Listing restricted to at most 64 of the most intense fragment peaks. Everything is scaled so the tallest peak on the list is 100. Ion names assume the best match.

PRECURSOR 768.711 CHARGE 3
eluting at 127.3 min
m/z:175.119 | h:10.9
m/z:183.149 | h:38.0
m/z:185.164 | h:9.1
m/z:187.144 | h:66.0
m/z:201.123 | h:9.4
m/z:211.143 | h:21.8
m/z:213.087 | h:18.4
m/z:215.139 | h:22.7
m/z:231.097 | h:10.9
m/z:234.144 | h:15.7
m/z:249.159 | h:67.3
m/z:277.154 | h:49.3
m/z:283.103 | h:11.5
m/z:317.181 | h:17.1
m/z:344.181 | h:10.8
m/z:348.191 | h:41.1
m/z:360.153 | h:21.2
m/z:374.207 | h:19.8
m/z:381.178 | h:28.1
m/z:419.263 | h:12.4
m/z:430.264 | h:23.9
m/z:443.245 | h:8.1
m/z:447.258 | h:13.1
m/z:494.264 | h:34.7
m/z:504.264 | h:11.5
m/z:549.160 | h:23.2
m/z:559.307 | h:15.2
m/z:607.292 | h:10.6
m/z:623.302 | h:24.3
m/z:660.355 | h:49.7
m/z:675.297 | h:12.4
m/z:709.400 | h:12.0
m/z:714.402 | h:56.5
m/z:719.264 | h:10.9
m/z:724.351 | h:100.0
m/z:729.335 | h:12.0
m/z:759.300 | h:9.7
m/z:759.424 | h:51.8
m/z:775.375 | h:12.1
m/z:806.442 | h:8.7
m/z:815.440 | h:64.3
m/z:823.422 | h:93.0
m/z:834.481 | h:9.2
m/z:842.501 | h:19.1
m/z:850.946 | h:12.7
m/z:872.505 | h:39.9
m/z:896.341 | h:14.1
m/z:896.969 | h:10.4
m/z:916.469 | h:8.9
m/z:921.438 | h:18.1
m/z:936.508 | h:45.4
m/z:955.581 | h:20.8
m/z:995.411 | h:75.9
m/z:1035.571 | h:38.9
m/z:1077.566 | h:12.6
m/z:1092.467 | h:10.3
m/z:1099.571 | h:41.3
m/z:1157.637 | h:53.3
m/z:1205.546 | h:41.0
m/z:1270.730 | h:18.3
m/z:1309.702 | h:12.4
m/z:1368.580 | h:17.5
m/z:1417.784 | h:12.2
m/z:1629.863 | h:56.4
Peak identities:
234.144 y2 +SK
381.178 y3 +M[Oxidation]
494.264 y4 +L
623.302 y5 +E
724.351 y6 +T
823.422 y7 +V
936.508 y8 +I
1099.571 y9 +Y
1309.702 y11 +PI
277.154 b2 +LY
348.191 b3 +A
447.258 b4 +V
607.292 b5 +C[Carbamidomethyl]
995.411 b9
1092.467 b10 +P
1205.546 b11 +I
317.181 y3-CH4SO
430.264 y4-CH4SO
559.307 y5-CH4SO
660.355 y6-CH4SO
759.424 y7-CH4SO
872.505 y8-CH4SO
1035.571 y9-CH4SO
249.159 a2
419.263 a4
183.149 internal PI-CO
201.123 internal VT
211.143 internal PI
213.087 internal TE-H2O
231.097 internal TE
344.181 internal TEL
374.207 internal PIY
Best match: LYAVC[Carbamidomethyl]SDGEPIYIVTELM[Oxidation]SK
Match confidence: 99%
Modifications: carbamidomethylation on C5 and oxidation on M18
Chemical formula: C102H162N22O34S2
Cleavages seen: 14 of 19
Observed mass: 2303.111 Da
Order taken from the database: L1-Y2, S6-E9, S19-K20

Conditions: The material is from Mytilus edulis. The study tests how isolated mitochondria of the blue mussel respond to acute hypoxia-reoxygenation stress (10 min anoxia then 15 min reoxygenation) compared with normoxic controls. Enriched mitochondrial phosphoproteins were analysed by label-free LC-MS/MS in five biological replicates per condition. Enzymatic digestion was performed using trypsin. Instrument for these spectra: Q Exactive.